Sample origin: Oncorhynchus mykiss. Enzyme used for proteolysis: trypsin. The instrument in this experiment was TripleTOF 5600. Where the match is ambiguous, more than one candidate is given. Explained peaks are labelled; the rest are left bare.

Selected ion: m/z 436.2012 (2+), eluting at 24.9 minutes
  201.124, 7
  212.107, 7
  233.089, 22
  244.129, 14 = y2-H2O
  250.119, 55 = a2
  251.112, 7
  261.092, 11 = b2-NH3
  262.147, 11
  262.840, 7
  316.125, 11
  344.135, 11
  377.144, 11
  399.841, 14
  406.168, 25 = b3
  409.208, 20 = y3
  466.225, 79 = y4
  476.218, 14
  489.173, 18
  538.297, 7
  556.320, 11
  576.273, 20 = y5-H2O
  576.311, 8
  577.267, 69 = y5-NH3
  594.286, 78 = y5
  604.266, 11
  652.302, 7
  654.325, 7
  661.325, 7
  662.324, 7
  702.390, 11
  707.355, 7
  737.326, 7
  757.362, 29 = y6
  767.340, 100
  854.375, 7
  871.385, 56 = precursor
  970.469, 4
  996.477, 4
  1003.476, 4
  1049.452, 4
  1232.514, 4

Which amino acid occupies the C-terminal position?
Lysine, symbol K.

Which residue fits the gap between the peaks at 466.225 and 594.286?
The distance between the peaks is 128.061, which fits the residue mass of glutamine (Q), 128.059.

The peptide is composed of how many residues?
Peptide length = 7 residues.

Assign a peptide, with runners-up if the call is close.
NYQGFDK
Conf.: probable
Competing matches: n/a

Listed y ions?
y3, y4, y5 and y6.

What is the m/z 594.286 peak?
It is y5 at m/z 594.286: the last 5 residues (QGFDK), charge 1+.